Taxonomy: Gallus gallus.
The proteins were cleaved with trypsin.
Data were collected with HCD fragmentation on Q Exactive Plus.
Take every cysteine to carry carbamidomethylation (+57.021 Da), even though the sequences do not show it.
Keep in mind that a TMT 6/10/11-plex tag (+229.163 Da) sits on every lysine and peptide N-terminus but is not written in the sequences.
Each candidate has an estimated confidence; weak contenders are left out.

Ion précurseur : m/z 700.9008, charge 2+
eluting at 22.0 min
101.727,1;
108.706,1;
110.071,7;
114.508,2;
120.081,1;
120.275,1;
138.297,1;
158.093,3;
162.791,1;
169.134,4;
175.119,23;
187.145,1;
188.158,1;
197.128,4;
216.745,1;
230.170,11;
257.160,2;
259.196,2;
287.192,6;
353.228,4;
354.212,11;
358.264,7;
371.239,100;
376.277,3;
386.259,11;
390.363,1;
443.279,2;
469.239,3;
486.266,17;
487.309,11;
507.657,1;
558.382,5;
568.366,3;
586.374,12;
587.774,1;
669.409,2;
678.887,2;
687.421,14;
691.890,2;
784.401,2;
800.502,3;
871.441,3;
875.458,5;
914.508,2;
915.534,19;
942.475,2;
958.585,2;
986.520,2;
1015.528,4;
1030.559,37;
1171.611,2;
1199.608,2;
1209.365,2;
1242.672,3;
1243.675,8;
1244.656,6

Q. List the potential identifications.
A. GVTVTIDDPVR (high)

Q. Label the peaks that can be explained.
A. 175.119 [y1]; 371.239 [y3]; 486.266 [y4]; 287.192 [b1]; 386.259 [b2]; 487.309 [b3]; 586.374 [b4]; 687.421 [b5]; 800.502 [b6]; 915.534 [b7]; 1030.559 [b8]; 158.093 [y1-NH3]; 257.160 [y2-NH3]; 353.228 [y3-H2O]; 354.212 [y3-NH3]; 469.239 [y4-NH3]; 568.366 [b4-H2O]; 669.409 [b5-H2O]; 259.196 [a1]; 358.264 [a2]; 558.382 [a4]; 691.890 [prec-H2O^2+]; 169.134 [int PV-CO]; 197.128 [int PV]; 230.170 [tag ion]

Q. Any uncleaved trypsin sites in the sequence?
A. None.

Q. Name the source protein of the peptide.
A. Apoptotic chromatin condensation inducer 1 (ACIN1, A0A8V0XM45), residues 616 to 626.